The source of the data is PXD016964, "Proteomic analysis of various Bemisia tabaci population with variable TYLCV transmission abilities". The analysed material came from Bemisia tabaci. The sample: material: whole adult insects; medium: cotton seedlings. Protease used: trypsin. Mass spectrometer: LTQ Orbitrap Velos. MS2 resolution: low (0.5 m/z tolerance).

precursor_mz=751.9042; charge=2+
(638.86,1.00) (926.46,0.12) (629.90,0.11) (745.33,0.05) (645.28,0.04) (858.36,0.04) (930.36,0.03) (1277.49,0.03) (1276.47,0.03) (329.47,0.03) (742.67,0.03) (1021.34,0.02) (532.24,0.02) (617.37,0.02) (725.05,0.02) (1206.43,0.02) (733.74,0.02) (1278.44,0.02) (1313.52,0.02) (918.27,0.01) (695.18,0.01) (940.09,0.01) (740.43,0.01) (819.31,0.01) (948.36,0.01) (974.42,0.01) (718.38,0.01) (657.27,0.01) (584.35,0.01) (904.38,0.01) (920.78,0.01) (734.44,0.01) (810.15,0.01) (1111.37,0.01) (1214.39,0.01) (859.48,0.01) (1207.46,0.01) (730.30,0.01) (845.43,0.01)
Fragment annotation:
* 745.33 = y7+
* 858.36 = y8+ +L
* 1021.34 = y9+ +Y
* 1276.47 = y12+ +PGT
* 638.86 = y12++
* 645.28 = b6+
* 629.90 = y12-H2O++
* 742.67 = p-H2O++
* 859.48 = y8+ M+1
Best match: ILPGTYLPFGDGPR (high); else IIPGTYLPFGDGPR (very low)
PTMs: none
Mass error: +0.6 ppm
Bonds covered: 4 of 13
Neutral mass: 1501.794 Da